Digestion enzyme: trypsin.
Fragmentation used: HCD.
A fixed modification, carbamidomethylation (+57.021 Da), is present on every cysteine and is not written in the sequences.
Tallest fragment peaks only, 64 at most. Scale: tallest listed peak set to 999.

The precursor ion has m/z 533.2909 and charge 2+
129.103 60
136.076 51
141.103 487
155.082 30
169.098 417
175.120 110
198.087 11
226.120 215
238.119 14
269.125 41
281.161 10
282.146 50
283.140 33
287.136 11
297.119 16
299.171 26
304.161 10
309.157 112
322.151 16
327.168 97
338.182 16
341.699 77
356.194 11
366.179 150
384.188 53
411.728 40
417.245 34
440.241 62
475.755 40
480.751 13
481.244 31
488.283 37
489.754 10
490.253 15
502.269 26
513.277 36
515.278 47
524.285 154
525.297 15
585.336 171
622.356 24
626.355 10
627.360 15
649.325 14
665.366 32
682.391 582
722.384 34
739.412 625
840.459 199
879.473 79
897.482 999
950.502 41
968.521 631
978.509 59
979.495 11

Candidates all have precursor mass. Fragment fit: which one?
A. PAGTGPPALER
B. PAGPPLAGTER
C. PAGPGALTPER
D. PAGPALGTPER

PAGTGPPALER, option A.

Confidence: near certain, 99%
Interpreted peaks:
141.10  a2
155.08  int GP
169.10  b2
175.12  y1
226.12  b3
287.14  y2-NH3
299.17  a4
304.16  y2
309.16  b4-H2O
327.17  b4
341.70  y6^2+
356.19  a5
366.18  b5-H2O
384.19  b5
411.73  y8-H2O^2+
417.25  y3
440.24  y9-H2O^2+
475.76  y10-H2O^2+
481.24  b6
488.28  y4
524.29  precursor-H2O^2+
585.34  y5
665.37  y6-NH3
682.39  y6
722.38  y7-NH3
739.41  y7
840.46  y8
879.47  y9-H2O
897.48  y9
950.50  y10-H2O
968.52  y10